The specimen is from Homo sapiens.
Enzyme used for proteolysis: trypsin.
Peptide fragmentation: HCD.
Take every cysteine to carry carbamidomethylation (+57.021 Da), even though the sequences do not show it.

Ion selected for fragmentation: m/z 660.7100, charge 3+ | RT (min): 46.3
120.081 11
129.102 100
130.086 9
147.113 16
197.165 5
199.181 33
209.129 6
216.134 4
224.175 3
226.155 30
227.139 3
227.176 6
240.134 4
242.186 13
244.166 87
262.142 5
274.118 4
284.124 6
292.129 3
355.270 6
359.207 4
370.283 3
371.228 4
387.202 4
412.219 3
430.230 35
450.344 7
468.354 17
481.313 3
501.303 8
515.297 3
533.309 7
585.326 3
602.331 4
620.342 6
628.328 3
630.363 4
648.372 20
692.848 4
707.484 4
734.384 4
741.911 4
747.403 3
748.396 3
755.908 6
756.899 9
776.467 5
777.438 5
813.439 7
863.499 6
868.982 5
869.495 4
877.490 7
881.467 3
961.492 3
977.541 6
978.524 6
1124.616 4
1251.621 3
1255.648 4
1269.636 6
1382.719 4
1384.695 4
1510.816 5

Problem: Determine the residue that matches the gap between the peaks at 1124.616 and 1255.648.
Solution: The gap comes to 131.032. The residue that fits is methionine (M), residue mass 131.040.

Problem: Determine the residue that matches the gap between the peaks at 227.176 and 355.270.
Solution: Gap of 128.094 observed, consistent with residue mass 128.095 for lysine (K).

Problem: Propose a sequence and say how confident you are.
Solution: LLKLKEMFNSKFGSIPK [0.90]

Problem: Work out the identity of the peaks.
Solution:
147.113 → y1+
244.166 → y2+
501.303 → y5+
648.372 → y6+
776.467 → y7+
863.499 → y8+
977.541 → y9+
1124.616 → y10+
1255.648 → y11+
628.328 → y11++
1384.695 → y12+
692.848 → y12++
756.899 → y13++
813.439 → y14++
877.490 → y15++
585.326 → y15+++
227.176 → b2+
355.270 → b3+
468.354 → b4+
129.102 → y1-H2O+
130.086 → y1-NH3+
226.155 → y2-H2O+
227.139 → y2-NH3+
630.363 → y6-H2O+
450.344 → b4-H2O+
707.484 → b6-H2O+
199.181 → a2+
216.134 → int(SK)
242.186 → int(LK)
274.118 → int(FGS-H2O)
292.129 → int(FGS)
370.283 → int(KLK)
371.228 → int(LKE)
120.081 → immonium F